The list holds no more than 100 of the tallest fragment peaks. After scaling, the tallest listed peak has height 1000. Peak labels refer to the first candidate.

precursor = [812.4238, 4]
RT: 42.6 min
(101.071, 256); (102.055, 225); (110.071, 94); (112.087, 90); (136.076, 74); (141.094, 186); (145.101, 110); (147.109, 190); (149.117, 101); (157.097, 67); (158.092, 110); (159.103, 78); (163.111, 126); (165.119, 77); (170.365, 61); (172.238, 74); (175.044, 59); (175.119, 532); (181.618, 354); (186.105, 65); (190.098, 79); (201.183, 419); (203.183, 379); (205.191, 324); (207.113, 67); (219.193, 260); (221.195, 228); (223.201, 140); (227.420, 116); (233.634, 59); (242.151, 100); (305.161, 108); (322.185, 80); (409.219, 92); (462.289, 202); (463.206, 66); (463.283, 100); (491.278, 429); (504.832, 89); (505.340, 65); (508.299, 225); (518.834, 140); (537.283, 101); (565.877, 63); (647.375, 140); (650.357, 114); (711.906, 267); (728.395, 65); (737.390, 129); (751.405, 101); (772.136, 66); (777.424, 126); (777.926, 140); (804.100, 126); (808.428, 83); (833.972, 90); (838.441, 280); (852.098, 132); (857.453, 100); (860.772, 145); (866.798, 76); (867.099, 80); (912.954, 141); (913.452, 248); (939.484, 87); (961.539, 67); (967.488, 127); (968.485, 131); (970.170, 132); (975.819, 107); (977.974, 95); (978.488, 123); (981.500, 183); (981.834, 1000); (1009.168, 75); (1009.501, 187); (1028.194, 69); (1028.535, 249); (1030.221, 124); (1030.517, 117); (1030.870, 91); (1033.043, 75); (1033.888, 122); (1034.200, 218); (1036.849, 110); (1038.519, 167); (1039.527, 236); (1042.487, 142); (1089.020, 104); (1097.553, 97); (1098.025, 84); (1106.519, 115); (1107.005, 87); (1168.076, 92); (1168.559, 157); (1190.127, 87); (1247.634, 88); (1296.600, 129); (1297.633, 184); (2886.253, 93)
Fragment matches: 101.071 is imm(Q); 102.055 is imm(E); 112.087 is imm(R-17); 158.092 is y1-17; 175.119 is y1; 305.161 is y2-17; 322.185 is y2; 409.219 is y3; 462.289 is b2^2; 463.283 is a1; 491.278 is b1; 518.834 is b3^2; 537.283 is y4; 647.375 is b5^2; 650.357 is y5; 711.906 is b6^2; 751.405 is y6; 777.424 is b7^2; 777.926 is b7^2 iso1; 833.972 is b8^2; 838.441 is y7; 912.954 is y15^2; 913.452 is y15^2 iso1; 967.488 is y8; 968.485 is y8 iso1; 1038.519 is y9; 1296.600 is y11
Best hit: (+304.21)-E(+57.02)K(+304.21)LQEEMLQREEAESTLQSFR
Reliability: probable, 90%
PTMs: an iTRAQ 8-plex tag on the N-terminus, carbamidomethylation on E1 and an iTRAQ 8-plex tag on K2
Chemical formula: C124[13C]14H228N38[15N]2O47S
Monoisotopic mass: 3245.6812 Da
Error: -4.6 ppm
Intensity explained: 31%
Bond coverage: 17 of 20
Precursor neutral mass: 3245.666 Da
Residues the ladder does not order: Q4-E5, Q9-R10

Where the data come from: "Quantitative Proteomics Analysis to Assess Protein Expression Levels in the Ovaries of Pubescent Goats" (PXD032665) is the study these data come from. The material is from Capra hircus. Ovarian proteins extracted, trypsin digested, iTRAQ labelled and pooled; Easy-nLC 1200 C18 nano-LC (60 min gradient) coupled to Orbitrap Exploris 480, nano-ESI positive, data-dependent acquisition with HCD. The sample: strain: Anhui white goat; material: ovary; itraq mix: prepubertal and pubertal ovaries. The digestion used trypsin.